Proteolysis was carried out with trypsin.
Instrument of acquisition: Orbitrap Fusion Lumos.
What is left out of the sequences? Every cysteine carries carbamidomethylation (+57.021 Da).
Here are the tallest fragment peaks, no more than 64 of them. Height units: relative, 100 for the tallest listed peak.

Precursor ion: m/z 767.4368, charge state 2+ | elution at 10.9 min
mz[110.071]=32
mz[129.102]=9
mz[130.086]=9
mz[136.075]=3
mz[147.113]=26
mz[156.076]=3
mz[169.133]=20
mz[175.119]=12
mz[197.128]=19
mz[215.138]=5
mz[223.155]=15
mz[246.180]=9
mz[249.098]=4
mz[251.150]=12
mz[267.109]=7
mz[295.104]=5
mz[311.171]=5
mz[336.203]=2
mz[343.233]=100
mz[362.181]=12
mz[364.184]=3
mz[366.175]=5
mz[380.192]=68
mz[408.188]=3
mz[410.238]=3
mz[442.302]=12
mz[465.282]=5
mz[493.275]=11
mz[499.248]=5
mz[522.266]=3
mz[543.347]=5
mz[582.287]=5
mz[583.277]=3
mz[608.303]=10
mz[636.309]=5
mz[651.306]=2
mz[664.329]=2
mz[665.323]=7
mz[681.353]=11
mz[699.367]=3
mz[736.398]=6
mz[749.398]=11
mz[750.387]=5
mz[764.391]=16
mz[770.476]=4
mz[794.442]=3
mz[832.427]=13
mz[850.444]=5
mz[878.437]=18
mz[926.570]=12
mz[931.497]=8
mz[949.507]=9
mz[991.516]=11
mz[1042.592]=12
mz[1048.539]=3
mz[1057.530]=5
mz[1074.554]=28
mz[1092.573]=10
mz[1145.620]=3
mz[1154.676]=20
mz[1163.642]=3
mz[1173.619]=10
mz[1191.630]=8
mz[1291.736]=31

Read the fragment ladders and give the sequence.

For precursor m/z 767.4368 and charge 2+: neutral mass 1532.859 Da.

From a start of water plus a proton (19.018), the y ions read from the C-terminal end:
y1 147.113: +128.095 = K
y2 246.180: +99.067 = V
y3 343.233: +97.053 = P
y4 442.302: +99.069 = V
y5 543.347: +101.045 = T
y7 770.476: +227.129 = a gap that fits A + R, or L/I + N, or Q + V (order open)
y? 926.570: +156.094 = a gap that fits R, or G + V (order open)
y? 1154.676: +228.106 = a gap that fits D + L/I, or E + V, or M + P (order open)
y? 1291.736: +137.060 = H
Remainder from the last y ion to MH+: 242.13 = a gap that fits E + L/I, or K + N (order open)

b ions in order from the N-terminus, measured from a proton (1.007):
b? 380.192: +379.185 = residues not identified by this step
b? 493.275: +113.083 = L/I
b? 608.303: +115.028 = D
b? 665.323: +57.020 = G
b? 764.391: +99.068 = V
b? 878.437: +114.046 = N
b? 991.516: +113.079 = L/I
b? 1092.573: +101.057 = T
b? 1191.630: +99.057 = V
End of the b ladder to MH+ - H2O: 324.23 = residues not identified by this step

The steps fix [242.13 Da]HLDGVNLTVPVK, where a mass stands for residues that they leave open. Each L may be isoleucine.

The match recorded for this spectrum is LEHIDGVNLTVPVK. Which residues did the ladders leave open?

242.13 Da is LE, whose residues add up to 242.127.
Calculated mass 1532.856 Da; observed 1532.859 Da.

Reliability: 0.99
Explained peaks:
  147.11 y1+
  246.18 y2+
  343.23 y3+
  442.30 y4+
  543.35 y5+
  770.48 y7+
  926.57 y9+
  1154.68 y11+
  1291.74 y12+
  380.19 b3+
  493.28 b4+
  608.30 b5+
  665.32 b6+
  764.39 b7+
  878.44 b8+
  991.52 b9+
  1092.57 b10+
  1191.63 b11+
  129.10 y1-H2O+
  130.09 y1-NH3+
  362.18 b3-H2O+
  1074.55 b10-H2O+
  1173.62 b11-H2O+
  215.14 a2+
  465.28 a4+
  736.40 a7+
  850.44 a8+
  1163.64 a11+
  169.13 VP-CO internal
  197.13 VP internal
  223.16 HI-CO internal
  249.10 EH-H2O internal
  251.15 HI internal
  267.11 EH internal
  366.18 HID internal
  110.07 imm(H)